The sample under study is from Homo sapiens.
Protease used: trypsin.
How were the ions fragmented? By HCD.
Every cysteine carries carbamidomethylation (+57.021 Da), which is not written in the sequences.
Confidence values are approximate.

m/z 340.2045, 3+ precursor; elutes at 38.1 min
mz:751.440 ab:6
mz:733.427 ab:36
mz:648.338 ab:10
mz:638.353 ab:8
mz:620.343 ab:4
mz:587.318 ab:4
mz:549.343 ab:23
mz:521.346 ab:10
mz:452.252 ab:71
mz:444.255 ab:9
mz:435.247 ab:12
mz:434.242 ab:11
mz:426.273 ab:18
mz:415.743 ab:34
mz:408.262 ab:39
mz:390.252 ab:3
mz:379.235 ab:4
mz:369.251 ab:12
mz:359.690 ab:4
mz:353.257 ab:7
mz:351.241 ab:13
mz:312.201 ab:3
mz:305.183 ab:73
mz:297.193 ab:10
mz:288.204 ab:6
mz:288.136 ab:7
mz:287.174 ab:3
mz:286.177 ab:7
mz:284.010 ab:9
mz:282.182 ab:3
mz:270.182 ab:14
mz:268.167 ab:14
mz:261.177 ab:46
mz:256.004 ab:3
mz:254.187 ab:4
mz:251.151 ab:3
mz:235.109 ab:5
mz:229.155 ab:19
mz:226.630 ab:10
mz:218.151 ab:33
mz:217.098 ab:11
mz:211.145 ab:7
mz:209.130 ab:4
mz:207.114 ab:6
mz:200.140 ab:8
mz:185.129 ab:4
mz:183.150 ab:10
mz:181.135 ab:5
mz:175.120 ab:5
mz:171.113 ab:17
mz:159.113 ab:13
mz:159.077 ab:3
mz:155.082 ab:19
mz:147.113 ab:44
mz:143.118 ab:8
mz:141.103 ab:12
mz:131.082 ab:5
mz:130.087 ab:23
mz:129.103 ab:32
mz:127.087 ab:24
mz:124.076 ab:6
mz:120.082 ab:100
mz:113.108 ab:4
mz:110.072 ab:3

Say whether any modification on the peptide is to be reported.
Nope.

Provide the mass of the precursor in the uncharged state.
In daltons, 1017.592, from (m/z − 1.00728) × 3.

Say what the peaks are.
ion	m/z
y1 +K	147.11
y2 +A	218.15
y3 +S	305.18
y4 +F	452.25
y4^2	226.63
y6 +SV	638.35
y7 +L	751.44
y7^3	251.15
b2 +LG	171.11
b3 +P	268.17
y1-18	129.10
y1-17	130.09
y2-18	200.14
y3-18	287.17
y4-18	434.24
y6-18	620.34
y7-18	733.43
y8-18^2	415.74
y9-18^2	444.26
b6-18	549.34
a2	143.12
internal GP-28	127.09
internal SA-28	131.08
internal GP	155.08
internal SA	159.08
internal PL-28	183.15
internal FS-28	207.11
internal PL	211.15
internal FS-18	217.10
internal FS	235.11
imm F	120.08

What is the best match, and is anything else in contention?
LGPLSVFSAK, probability 0.99